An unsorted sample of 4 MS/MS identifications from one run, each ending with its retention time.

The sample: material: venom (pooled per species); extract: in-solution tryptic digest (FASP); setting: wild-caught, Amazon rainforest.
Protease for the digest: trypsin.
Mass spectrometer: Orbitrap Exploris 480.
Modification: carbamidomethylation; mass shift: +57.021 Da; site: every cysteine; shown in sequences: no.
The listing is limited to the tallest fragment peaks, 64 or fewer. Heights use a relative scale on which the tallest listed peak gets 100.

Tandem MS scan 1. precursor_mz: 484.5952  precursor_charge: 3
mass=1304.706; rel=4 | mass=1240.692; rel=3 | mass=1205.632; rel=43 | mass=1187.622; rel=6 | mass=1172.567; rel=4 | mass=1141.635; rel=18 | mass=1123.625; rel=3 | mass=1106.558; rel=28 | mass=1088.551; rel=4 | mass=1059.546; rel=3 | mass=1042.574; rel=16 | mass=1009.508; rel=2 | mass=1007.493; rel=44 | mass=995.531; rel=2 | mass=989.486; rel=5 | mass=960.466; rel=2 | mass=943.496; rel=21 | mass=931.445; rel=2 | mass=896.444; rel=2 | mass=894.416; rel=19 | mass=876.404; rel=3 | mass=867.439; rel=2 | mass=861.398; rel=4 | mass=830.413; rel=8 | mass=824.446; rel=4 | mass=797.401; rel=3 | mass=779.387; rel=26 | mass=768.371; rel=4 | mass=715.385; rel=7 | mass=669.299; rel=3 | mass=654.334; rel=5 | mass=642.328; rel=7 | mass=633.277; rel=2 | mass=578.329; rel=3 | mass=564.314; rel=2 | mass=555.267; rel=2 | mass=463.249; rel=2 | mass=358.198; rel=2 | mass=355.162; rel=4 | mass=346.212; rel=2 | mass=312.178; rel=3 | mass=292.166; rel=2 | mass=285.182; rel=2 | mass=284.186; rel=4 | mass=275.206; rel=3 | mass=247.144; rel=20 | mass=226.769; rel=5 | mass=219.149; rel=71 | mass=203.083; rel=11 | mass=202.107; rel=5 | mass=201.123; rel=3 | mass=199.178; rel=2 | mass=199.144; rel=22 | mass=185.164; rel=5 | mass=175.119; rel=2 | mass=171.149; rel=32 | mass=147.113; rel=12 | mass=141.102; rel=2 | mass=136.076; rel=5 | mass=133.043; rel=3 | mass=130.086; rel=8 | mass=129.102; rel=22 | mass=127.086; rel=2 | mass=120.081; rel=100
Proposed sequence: FVVVLDHGM[Oxidation]YKK
Estimated confidence: confident
Not ruled out: none
Peak identities: imm(F) at 120.08, y1-H2O at 129.10, y1-NH3 at 130.09, imm(Y) at 136.08, y1 at 147.11, int(VV-CO) at 171.15, int(VV) at 199.14, a2 at 219.15, b2 at 247.14, y2 at 275.21, int(YK) at 292.17, b3 at 346.21, y5-CH4SO at 578.33, y5 at 642.33, y6-CH4SO at 715.39, y6 at 779.39, y7-CH4SO at 830.41, y7-H2O at 876.40, y7 at 894.42, y8-CH4SO at 943.50, y8-H2O at 989.49, y8 at 1007.49, y9-CH4SO at 1042.57, y9-H2O at 1088.55, y9 at 1106.56, y10-CH4SO at 1141.64, y10-H2O at 1187.62, y10 at 1205.63, y11 at 1304.71
RT: 19.6 min

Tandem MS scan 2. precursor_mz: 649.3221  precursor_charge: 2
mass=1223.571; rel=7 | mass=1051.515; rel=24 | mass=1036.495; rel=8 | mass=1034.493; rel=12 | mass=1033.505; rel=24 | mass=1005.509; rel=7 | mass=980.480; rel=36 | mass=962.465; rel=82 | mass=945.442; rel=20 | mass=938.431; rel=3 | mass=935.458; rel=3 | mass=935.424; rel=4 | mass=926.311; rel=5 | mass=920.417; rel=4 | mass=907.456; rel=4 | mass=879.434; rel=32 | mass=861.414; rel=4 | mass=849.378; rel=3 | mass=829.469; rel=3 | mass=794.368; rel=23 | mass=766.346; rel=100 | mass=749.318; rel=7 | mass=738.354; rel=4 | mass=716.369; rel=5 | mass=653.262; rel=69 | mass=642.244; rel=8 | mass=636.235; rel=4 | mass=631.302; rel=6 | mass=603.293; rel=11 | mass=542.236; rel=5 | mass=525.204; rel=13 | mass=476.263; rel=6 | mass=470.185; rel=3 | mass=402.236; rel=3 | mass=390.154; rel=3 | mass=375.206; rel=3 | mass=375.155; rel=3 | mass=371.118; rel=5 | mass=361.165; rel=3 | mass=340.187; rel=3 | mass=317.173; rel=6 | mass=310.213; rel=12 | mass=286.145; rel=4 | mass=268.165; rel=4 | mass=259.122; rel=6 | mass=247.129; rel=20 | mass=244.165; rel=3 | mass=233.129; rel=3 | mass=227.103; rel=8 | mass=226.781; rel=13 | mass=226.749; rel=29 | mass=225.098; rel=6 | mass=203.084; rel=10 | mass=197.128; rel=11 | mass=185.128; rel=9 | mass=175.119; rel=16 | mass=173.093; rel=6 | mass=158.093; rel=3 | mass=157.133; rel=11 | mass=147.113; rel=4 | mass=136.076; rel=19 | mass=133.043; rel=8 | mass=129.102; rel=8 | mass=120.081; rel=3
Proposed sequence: SHDNAQLLTAID
Estimated confidence: confident
Not ruled out: none
Peak identities: int(AI-CO) at 157.13, int(TA) at 173.09, int(AI) at 185.13, b2 at 225.10, y2 at 247.13, b5 at 525.20, b6-NH3 at 636.24, b6 at 653.26, a7 at 738.35, b7-NH3 at 749.32, b7 at 766.35, b8-H2O at 861.41, b8 at 879.43, b9-H2O at 962.47, b9 at 980.48, b10-H2O at 1033.51, b10-NH3 at 1034.49, b10 at 1051.52
RT: 27.1 min

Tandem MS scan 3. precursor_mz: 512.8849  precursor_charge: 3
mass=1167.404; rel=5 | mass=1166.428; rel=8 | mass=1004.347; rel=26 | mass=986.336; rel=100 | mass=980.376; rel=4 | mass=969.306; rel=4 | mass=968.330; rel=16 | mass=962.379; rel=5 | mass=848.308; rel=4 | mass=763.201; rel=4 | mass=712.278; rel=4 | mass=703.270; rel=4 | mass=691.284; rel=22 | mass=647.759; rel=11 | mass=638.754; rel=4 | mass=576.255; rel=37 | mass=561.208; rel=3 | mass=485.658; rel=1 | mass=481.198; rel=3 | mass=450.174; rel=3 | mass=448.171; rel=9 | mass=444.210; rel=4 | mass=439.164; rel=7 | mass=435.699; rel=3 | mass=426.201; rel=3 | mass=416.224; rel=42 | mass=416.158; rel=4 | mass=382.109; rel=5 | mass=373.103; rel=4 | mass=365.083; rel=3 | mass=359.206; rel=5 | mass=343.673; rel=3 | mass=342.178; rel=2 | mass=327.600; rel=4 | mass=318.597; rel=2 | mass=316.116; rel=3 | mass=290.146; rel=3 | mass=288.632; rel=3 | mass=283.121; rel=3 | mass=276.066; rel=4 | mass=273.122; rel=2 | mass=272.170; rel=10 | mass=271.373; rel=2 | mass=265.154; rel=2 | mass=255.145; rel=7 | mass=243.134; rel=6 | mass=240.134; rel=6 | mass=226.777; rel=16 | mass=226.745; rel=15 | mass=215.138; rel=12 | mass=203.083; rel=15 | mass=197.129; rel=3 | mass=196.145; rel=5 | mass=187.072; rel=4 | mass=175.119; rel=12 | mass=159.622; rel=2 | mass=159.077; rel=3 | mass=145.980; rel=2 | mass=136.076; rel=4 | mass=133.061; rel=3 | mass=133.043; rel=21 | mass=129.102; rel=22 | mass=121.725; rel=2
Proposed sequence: LEKGEECDCGSPR
Estimated confidence: confident
Not ruled out: none
Peak identities: imm(C(cam)) at 133.04, y1 at 175.12, a2 at 215.14, b2 at 243.13, y2-NH3 at 255.15, y2 at 272.17, y5^2 at 288.63, y3-NH3 at 342.18, b6^2 at 343.67, y3 at 359.21, y4 at 416.22, int(EKGE) at 444.21, b8^2 at 481.20, b9^2 at 561.21, y5 at 576.26, y11-H2O^2 at 638.75, y11^2 at 647.76, y6 at 691.28, y12-H2O^2 at 703.27, y12^2 at 712.28, y10 at 1166.43
RT: 10.3 min

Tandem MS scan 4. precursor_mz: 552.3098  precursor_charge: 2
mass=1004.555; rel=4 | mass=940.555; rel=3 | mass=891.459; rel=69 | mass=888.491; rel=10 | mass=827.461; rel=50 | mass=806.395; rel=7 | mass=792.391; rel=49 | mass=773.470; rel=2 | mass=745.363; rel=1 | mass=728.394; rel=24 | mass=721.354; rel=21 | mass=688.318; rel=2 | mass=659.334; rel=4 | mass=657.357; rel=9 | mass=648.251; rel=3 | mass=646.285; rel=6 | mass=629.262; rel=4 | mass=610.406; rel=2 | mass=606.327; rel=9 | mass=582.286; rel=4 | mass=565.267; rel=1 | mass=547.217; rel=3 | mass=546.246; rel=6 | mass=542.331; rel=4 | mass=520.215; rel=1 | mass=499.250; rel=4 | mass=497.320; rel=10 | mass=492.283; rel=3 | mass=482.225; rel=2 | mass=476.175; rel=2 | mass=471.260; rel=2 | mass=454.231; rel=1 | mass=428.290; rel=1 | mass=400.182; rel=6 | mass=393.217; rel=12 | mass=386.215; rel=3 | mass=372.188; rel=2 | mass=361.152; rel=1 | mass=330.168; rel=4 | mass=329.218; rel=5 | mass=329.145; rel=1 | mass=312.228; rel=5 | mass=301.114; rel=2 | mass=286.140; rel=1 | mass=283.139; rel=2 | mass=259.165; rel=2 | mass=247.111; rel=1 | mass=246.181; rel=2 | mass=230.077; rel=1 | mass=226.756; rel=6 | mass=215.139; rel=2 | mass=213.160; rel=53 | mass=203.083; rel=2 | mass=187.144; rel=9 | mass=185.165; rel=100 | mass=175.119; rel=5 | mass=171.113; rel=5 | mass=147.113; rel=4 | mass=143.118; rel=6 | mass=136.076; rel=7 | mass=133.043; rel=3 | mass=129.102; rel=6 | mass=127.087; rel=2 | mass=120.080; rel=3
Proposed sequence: VIVADNVM[Oxidation]VK
Estimated confidence: confident
Not ruled out: none
Peak identities: y1-H2O at 129.10, int(VA-CO) at 143.12, y1 at 147.11, int(VA) at 171.11, a2 at 185.17, b2 at 213.16, int(DN) at 230.08, y2 at 246.18, int(VM[Oxidation]) at 247.11, int(VAD) at 286.14, int(ADN) at 301.11, b3 at 312.23, int(DNV) at 329.15, y3-CH4SO at 329.22, int(NVM[Oxidation]) at 361.15, y3 at 393.22, int(VADN) at 400.18, y4-CH4SO at 428.29, y4 at 492.28, y5-CH4SO at 542.33, y5 at 606.33, y6-CH4SO at 657.36, y6 at 721.35, y7-CH4SO at 728.39, y7 at 792.39, y8-CH4SO at 827.46, y8 at 891.46
RT: 20.2 min